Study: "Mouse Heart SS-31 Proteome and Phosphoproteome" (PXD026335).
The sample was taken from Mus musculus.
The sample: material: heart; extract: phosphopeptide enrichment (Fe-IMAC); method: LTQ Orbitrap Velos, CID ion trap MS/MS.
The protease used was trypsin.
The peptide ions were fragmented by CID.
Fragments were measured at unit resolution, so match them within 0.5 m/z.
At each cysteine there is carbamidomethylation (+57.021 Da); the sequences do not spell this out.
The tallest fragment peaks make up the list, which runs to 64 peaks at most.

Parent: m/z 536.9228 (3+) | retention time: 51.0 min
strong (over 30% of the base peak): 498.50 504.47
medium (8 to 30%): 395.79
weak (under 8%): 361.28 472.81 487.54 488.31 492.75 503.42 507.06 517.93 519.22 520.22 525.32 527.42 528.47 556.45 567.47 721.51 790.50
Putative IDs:
#1 ERVIS[+79.9663]PGPNFQER (90%)
Modifications: phosphorylation on S5
Formula: C66H106N21O24P
Theoretical neutral mass: 1607.7457 Da
Mass error: +0.5 ppm
From protein: Palmdelphin (Palmd, Q9JHU2)
Residues: 274-286
Protein's organism: Mus musculus
Neutral mass: 1607.747 Da
Assigned peaks: 395.79 is y(6)(2+); 472.81 is y(8)(2+); 498.50 is b(4); 504.47 is precursor-H3PO4(3+); 556.45 is y(9)(2+)